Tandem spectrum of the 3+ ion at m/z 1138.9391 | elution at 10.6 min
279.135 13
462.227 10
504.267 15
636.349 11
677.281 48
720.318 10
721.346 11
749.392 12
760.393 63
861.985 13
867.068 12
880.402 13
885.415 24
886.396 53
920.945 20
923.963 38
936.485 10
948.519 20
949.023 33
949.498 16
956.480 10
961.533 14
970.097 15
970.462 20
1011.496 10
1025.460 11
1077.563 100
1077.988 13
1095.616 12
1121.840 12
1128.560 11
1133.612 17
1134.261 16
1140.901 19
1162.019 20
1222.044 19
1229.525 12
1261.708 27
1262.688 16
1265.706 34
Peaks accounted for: 749.392: b7, 760.393: y15^2, 886.396: y9, 923.963: y18^2, 948.519: b18^2, 949.023: b18^2 isotope, 961.533: b9, 1077.563: y21^2, 1261.708: b12
Suggested sequence: AKPAFYAIVNSVPPLPTEPPVQVIPGDVNGDGR (60%) or none of these (40%)
Measured neutral mass: 3413.795 Da

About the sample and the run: Sample source (organism): Acetivibrio thermocellus DSM 2360. Experimental condition: strain: DSM 2360; material: secretome; medium: MTC medium with cellobiose. Digestion of the proteins employed trypsin. The mass spectrometer was timsTOF HT.